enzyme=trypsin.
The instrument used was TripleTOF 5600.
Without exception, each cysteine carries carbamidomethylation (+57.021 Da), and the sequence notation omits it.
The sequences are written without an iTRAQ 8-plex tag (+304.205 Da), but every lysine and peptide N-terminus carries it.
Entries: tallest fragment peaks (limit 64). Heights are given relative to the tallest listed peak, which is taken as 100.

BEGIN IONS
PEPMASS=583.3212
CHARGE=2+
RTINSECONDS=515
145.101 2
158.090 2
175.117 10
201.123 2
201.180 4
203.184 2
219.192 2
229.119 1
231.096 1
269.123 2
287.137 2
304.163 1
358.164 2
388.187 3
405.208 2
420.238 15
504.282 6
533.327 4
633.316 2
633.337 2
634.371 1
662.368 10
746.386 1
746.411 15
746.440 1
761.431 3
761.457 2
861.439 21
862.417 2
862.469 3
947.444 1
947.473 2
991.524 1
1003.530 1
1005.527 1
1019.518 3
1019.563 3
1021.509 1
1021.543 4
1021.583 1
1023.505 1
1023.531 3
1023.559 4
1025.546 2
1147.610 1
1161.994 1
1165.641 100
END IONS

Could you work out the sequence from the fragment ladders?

Converting the precursor at m/z 583.3212 (2+) to neutral mass gives 1164.628 Da.

Series: y; read from: C-terminus; start: water plus a proton (19.018):
y1 175.117: +156.099 = R
y2 304.163: +129.046 = E
y3 405.208: +101.045 = T
y4 504.282: +99.074 = V
y5 633.316: +129.034 = E
y6 746.411: +113.095 = L/I
Intact peptide (MH+) less the final y ion: 419.22 = D with the terminal +304.21

Beginning at a proton (1.007), read the b ions from the N-terminus:
b1 420.238: +419.231 = D with the terminal +304.21
b2 533.327: +113.089 = L/I
b3 662.368: +129.041 = E
b4 761.431: +99.063 = V
b5 862.469: +101.038 = T
b6 991.524: +129.055 = E
Last b ion to MH+ minus water: 156.10 = R

The peptide that matches is DLEVTER, with a calculated mass of 1164.629 Da. The masses do not tell L from I, so that choice is not read from the ladders.

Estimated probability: 0.99
Peak labels: precursor = 1165.641; b1 = 420.238; y6 = 746.411; y1 = 175.117; b3 = 662.368; y4 = 504.282; b2 = 533.327; b5 = 862.469; y3-NH3 = 388.187; b4 = 761.431; y2-NH3 = 287.137; y1-NH3 = 158.090; y3 = 405.208; y5 = 633.316; y2 = 304.163; b6 = 991.524; a3 = 634.371